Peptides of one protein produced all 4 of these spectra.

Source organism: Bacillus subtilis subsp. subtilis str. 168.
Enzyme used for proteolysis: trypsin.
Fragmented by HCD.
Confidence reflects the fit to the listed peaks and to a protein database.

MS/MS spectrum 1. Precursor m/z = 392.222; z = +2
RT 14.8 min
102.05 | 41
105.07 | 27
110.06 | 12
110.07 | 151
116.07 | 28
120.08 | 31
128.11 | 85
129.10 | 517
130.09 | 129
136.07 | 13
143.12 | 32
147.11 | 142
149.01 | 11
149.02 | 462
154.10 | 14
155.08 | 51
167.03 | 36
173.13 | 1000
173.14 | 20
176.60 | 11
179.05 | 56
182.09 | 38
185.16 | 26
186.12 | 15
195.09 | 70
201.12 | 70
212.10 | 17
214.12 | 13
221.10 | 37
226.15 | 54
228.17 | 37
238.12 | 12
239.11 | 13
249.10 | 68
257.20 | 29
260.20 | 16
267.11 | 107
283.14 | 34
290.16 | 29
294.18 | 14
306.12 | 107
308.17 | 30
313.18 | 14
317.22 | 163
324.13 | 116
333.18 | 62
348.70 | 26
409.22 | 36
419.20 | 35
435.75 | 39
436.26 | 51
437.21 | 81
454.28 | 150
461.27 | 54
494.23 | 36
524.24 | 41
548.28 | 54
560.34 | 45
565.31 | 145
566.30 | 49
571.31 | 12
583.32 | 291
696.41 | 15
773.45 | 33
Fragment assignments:
102.05: immonium E
110.07: immonium H
129.10: y1-H2O
130.09: y1-NH3
147.11: y1
173.13: a2
195.09: int. HG
201.12: b2
239.11: int. EH-CO
249.10: int. EH-H2O
260.20: y2
267.11: int. EH
306.12: int. EHG-H2O
308.17: int. HGL
317.22: y3
324.13: int. EHG
348.70: y6²⁺
436.26: y4-H2O
437.21: int. IEHG
454.28: y4
524.24: b5
565.31: y5-H2O
583.32: y5
696.41: y6
Sequence: SIEHGLK
ID confidence: confident

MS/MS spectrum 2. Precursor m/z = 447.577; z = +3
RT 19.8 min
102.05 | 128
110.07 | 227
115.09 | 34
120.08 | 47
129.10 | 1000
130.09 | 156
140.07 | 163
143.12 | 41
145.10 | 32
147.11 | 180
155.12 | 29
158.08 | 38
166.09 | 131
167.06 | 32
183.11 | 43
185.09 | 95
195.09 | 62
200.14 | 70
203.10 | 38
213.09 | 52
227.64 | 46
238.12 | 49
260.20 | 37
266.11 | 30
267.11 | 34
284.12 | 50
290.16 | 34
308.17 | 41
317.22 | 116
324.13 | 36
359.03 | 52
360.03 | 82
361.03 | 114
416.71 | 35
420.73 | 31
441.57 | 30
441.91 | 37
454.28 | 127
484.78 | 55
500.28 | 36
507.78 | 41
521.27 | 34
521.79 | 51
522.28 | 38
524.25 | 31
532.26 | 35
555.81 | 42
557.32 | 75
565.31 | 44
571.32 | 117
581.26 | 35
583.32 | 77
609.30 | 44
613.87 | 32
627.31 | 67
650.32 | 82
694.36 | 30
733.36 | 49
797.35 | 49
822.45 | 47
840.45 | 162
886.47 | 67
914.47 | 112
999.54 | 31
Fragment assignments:
102.05: a1
110.07: immonium H
129.10: y1-H2O
130.09: y1-NH3
147.11: y1
203.10: a2
213.09: b2-H2O
227.64: y4²⁺
260.20: y2
284.12: b3-H2O
308.17: int. HGL
317.22: y3
324.13: int. EHG
420.73: y8²⁺
441.57: parent-H2O³⁺
441.91: parent-H2O³⁺ iso1
454.28: y4
484.78: y9²⁺
532.26: b11-H2O²⁺
555.81: y11²⁺
565.31: y5-H2O
583.32: y5
627.31: b7-H2O
822.45: y8-H2O
840.45: y8
Sequence: ETAAKGSIEHGLK
ID confidence: confident

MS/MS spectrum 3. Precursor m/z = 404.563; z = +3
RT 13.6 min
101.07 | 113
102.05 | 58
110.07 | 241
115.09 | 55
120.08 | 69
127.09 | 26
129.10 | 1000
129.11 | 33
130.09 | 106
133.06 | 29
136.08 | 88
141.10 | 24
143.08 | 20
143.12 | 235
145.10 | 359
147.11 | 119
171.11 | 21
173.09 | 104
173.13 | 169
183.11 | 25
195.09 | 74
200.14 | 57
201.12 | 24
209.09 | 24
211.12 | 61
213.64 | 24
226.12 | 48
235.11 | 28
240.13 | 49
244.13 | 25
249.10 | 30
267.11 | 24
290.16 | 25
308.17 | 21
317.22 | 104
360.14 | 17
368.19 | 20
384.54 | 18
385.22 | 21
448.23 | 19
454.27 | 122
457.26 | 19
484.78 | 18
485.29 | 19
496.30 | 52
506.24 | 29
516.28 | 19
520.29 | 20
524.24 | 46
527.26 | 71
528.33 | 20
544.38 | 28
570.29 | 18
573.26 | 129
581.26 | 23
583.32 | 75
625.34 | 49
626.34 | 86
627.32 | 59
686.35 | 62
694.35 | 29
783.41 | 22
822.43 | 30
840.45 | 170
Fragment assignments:
102.05: immonium E
110.07: immonium H
129.10: y1-H2O
130.09: y1-NH3
145.10: a2
147.11: y1
173.09: b2
226.12: b3-H2O
244.13: b3
308.17: int. HGL
317.22: y3
448.23: b9²⁺
454.27: y4
484.78: y9²⁺
516.28: b6
520.29: y10²⁺
583.32: y5
822.43: y8-H2O
840.45: y8
Sequence: TAAKGSIEHGLK
ID confidence: confident

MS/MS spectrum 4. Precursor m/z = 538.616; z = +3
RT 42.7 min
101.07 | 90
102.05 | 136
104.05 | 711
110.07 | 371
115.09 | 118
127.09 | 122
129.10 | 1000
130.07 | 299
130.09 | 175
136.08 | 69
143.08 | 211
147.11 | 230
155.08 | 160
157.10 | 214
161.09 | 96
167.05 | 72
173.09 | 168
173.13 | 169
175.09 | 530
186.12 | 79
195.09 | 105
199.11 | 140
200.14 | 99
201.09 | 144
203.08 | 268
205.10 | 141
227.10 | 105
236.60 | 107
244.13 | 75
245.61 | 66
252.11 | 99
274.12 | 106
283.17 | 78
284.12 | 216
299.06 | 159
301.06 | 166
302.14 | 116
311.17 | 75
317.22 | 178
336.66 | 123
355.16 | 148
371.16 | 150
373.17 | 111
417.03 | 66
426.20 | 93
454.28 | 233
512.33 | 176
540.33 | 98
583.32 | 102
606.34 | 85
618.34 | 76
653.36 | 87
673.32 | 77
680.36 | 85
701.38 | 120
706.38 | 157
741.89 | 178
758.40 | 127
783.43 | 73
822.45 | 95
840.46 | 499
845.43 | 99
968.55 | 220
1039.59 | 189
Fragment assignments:
102.05: immonium E
104.05: immonium M
110.07: immonium H
115.09: int. AA-CO
129.10: y1-H2O
130.09: y1-NH3
143.08: int. AA
147.11: y1
155.08: int. TA-H2O
173.09: int. TA
175.09: a2
186.12: int. KG
195.09: int. HG
200.14: int. AK
201.09: int. AE
203.08: b2
244.13: int. TAA
274.12: b3
317.22: y3
373.17: int. AAET
454.28: y4
583.32: y5
606.34: y12²⁺
706.38: y14²⁺
741.89: y15²⁺
783.43: y7
822.45: y8-H2O
840.46: y8
968.55: y9
1039.59: y10
Sequence: MAAETAAKGSIEHGLK
ID confidence: confident

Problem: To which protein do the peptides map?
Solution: Small ribosomal subunit protein uS11 (rpsK, P04969).

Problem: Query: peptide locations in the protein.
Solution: MAAETAAKGSIEHGLK (67-82), ETAAKGSIEHGLK (70-82), TAAKGSIEHGLK (71-82), SIEHGLK (76-82).

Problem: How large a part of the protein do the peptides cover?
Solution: 16 of 131 residues (12%).